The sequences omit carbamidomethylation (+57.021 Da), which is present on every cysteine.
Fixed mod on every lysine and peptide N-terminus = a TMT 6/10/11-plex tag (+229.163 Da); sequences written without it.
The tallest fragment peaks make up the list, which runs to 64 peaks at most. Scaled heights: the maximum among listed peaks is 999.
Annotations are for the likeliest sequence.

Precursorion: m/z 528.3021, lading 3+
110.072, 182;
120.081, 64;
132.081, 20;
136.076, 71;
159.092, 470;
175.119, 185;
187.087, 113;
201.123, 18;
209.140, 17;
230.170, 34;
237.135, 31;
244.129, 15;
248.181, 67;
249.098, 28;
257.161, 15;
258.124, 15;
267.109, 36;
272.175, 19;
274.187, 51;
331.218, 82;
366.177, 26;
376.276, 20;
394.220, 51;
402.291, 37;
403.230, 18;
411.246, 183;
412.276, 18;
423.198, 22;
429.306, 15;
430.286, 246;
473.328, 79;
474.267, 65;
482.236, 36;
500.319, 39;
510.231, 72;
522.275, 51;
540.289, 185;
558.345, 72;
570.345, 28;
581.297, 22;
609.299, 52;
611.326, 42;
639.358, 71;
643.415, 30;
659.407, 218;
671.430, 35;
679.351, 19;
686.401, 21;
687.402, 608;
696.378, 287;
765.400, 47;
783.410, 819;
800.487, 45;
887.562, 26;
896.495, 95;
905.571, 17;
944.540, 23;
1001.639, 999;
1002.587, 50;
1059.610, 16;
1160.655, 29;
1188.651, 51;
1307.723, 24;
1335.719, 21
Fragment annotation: 175.119 -> y1, 274.187 -> y2, 411.246 -> y3, 540.289 -> y4, 639.358 -> y5, 696.378 -> y6, 783.410 -> y7, 896.495 -> y8, 331.218 -> b1, 430.286 -> b2, 687.402 -> b4, 800.487 -> b5, 944.540 -> b7, 257.161 -> y2-NH3, 394.220 -> y3-NH3, 522.275 -> y4-H2O, 679.351 -> y6-NH3, 765.400 -> y7-H2O, 412.276 -> b2-H2O, 402.291 -> a2, 473.328 -> a3, 659.407 -> a4, 201.123 -> int IS, 209.140 -> int HV-CO, 237.135 -> int HV, 244.129 -> int SGV, 249.098 -> int EH-H2O, 258.124 -> int AW, 267.109 -> int EH, 366.177 -> int VEH, 423.198 -> int GVEH, 110.072 -> H immonium, 159.092 -> W immonium, 230.170 -> tag ion
Matches:
1. TVAWISGVEHVR [99%]
PTMs: only the fixed ones
Elemental formula: C69[13C]4H116N19[15N]O19
Monoisotopic mass: 1581.8830 Da
Intensity explained: 67%
Bond coverage: 10 of 11
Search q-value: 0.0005
From protein: Asparagine--tRNA ligase (asnS, P67571)
Position in protein: 405-416
Organism: Staphylococcus aureus
Observed mass: 1581.884 Da

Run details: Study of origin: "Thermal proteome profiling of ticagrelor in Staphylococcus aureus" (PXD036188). Species: Staphylococcus aureus. Conditions of this sample: tmt mix: ticagrelor doses and temperatures (2D thermal proteome profiling). Proteolytic enzyme: trypsin. Mass spectrometer: Q Exactive.